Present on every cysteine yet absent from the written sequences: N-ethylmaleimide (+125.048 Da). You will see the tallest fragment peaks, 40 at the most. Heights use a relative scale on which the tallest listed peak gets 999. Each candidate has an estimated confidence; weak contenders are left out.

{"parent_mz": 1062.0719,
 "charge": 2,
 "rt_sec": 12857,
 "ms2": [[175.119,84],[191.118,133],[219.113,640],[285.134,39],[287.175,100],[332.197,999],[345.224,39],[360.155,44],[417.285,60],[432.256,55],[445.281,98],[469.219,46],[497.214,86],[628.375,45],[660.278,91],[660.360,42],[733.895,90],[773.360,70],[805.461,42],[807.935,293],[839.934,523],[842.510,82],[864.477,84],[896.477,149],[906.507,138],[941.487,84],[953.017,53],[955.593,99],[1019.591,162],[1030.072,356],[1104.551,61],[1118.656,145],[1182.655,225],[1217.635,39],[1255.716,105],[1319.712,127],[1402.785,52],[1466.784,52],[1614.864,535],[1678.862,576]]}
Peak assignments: 175.119 = y1; 345.224 = y3; 432.256 = y4; 805.461 = y7; 906.507 = y8; 1019.591 = y9; 1182.655 = y10; 1319.712 = y11; 660.360 = y11^2; 1466.784 = y12; 733.895 = y12^2; 1678.862 = y14; 839.934 = y14^2; 896.477 = y15^2; 953.017 = y16^2; 219.113 = b2; 332.197 = b3; 445.281 = b4; 941.487 = b8; 1104.551 = b9; 1217.635 = b10; 628.375 = y6-64; 842.510 = y8-64; 955.593 = y9-64; 1118.656 = y10-64; 1255.716 = y11-64; 1402.785 = y12-64; 1614.864 = y14-64; 807.935 = y14-64^2; 864.477 = y15-64^2; 191.118 = a2; 417.285 = a4; 1030.072 = precursor-64^2; 285.134 = int. FH; 360.155 = int. PDF; 497.214 = int. PDFH; 660.278 = int. PDFHY; 773.360 = int. PDFHYI
Proposed sequence: AFLLPDFHYITLM(+15.99)ISGIR
P(correct): 0.99
Other candidates: none
Error: +0.3 ppm
Bond coverage: 12 of 17
Organism: Drosophila melanogaster

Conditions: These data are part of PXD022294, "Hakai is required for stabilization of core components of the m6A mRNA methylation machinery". Taxon: Drosophila melanogaster. Conditions of this sample: strain: S2R+; material: cells; genotype: control knockdown (lacZ dsRNA). The proteins underwent trypsin digestion. Instrument used: Q Exactive Plus. Fragmentation used: HCD.